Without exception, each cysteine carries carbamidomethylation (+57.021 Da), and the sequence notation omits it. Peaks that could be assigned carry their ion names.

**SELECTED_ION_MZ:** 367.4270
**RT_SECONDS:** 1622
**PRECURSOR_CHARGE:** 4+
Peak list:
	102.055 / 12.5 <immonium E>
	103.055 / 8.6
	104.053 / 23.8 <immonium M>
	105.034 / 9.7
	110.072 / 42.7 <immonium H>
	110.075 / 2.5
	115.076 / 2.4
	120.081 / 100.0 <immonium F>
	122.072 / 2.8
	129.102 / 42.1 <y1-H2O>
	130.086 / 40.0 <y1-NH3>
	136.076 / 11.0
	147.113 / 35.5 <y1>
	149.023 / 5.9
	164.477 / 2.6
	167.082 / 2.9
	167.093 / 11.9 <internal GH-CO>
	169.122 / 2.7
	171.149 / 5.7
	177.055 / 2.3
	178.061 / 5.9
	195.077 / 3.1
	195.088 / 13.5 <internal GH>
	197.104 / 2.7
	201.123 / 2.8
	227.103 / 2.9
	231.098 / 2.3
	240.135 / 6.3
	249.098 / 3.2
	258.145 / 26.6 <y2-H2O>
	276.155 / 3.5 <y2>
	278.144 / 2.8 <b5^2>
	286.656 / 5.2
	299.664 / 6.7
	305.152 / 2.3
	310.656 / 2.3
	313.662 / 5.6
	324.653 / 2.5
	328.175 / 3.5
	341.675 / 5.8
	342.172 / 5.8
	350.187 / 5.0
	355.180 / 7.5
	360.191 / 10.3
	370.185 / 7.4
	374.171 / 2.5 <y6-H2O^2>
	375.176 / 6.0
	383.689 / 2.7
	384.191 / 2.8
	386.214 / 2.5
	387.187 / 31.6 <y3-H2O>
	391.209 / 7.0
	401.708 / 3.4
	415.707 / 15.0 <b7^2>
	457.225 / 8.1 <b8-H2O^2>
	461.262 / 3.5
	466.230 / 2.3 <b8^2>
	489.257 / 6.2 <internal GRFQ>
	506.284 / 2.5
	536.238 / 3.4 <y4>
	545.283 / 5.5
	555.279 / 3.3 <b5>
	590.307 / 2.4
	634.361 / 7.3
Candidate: FGHGRFQTMEEK
Probability correct: 90%
Theoretical neutral mass: 1465.6772 Da; Bond coverage: 5 of 11; Protein's organism: Mus musculus; Order not shown by the fragments: F1-R5, F6-Q7, M9-E10

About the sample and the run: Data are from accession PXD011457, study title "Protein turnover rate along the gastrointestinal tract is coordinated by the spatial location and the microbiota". Organism(s): Mus musculus. Recorded for this sample: fraction: SAX fraction pH 3. The protease here was trypsin. MS2 fragmentation method: HCD.